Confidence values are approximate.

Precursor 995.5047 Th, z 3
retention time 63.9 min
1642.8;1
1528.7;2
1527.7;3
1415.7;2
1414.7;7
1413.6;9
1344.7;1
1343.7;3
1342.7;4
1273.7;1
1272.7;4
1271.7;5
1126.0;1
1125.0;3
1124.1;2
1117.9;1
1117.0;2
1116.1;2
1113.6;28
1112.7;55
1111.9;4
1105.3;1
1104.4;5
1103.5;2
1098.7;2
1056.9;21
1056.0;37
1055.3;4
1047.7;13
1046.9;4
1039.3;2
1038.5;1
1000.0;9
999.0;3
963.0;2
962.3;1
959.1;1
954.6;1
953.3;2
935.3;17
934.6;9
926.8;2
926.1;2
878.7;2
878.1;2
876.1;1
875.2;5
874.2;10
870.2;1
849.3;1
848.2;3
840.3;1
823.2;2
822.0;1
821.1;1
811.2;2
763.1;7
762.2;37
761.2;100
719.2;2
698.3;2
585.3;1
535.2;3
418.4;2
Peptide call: [iTRAQ8plex]-LTSLEEFM[Oxidation]AANNNLELIPESLC[Carbamidomethyl]R (confidence 99%)
Mods: an iTRAQ 8-plex tag on the N-terminus, oxidation on M8 and carbamidomethylation on C22
Calculated monoisotopic mass: 2983.4938 Da
Precursor error: -0.5 ppm
Explained intensity: 69%
Bonds covered: 9 of 22
Protein match: Protein flightless-1 homolog (Flii, Q5RKI5)
Observed mass: 2983.492 Da
Residues the ladder does not order: L1-M8, N12-L14, P18-E19, S20-R23
Ion assignments: y4 535.2, y6 761.2, y6 13C 762.2, y7 874.2, y7 13C 875.2, b14²⁺ 935.3, b15²⁺ 1000.0, b16-H2O²⁺ 1046.9, b16-NH3²⁺ 1047.7, b16²⁺ 1056.0, b17-H2O²⁺ 1103.5, b17²⁺ 1112.7, b8 1271.7, b8 13C 1272.7, b9 1342.7, b10 1413.6, b10 13C 1414.7, b11 1527.7, b11 13C 1528.7, y14 1642.8

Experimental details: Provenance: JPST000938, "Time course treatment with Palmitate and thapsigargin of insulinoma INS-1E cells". organism=Rattus rattus. Proteolysis was carried out with trypsin. Tandem mass spectra were obtained on LTQ Orbitrap Velos by means of CID fragmentation. Fragment tolerance: 0.5 m/z.